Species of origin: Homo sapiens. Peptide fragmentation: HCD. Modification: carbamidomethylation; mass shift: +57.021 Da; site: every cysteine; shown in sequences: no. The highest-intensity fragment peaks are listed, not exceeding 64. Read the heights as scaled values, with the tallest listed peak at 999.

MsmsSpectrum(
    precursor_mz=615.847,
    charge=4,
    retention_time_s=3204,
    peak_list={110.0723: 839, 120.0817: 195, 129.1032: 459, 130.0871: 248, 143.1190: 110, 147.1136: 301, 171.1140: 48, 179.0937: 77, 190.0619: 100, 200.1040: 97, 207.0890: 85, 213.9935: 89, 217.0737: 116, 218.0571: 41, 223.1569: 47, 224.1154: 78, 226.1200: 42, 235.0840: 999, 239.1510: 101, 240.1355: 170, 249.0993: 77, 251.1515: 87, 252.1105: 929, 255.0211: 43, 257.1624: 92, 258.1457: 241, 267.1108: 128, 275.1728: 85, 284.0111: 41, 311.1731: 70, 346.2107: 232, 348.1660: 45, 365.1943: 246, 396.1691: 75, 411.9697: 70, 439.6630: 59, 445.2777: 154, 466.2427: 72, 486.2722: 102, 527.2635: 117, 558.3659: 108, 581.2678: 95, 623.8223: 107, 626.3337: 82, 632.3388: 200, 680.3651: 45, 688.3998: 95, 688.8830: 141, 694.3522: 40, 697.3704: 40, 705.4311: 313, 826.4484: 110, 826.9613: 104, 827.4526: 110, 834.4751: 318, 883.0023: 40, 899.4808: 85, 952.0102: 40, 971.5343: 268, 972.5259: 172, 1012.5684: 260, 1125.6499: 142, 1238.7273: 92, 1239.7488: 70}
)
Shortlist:
#1 NHIFRPQIEQIIHEFLVAQK: 0.99
Formula: C114H178N32O29
Calculated monoisotopic mass: 2459.3437 Da
Matched intensity: 74%
From protein: Biorientation of chromosomes in cell division protein 1-like 2 (BOD1L2, Q8IYS8)
Residues the ladder does not order: N1-H2, F4-Q10
Labelled peaks: [(110.0723, "H immonium"), (120.0817, "F immonium"), (129.1032, "y1-H2O"), (130.0871, "y1-NH3"), (143.1190, "internal VA-CO"), (147.1136, "y1"), (171.1140, "internal VA"), (200.1040, "internal AQ"), (223.1569, "internal HI-CO"), (224.1154, "a2"), (226.1200, "internal PQ"), (235.0840, "b2-NH3"), (249.0993, "internal HE-H2O"), (251.1515, "internal HI"), (252.1105, "b2"), (257.1624, "y2-H2O"), (258.1457, "y2-NH3"), (267.1108, "internal HE"), (275.1728, "y2"), (346.2107, "y3"), (348.1660, "b3-NH3"), (365.1943, "b3"), (445.2777, "y4"), (486.2722, "y8^2"), (527.2635, "internal IHEF"), (558.3659, "y5"), (623.8223, "b10-NH3^2"), (632.3388, "b10^2"), (680.3651, "b11-NH3^2"), (688.3998, "y6-NH3"), (688.8830, "b11^2"), (705.4311, "y6"), (834.4751, "y7"), (952.0102, "b15^2"), (971.5343, "y8")]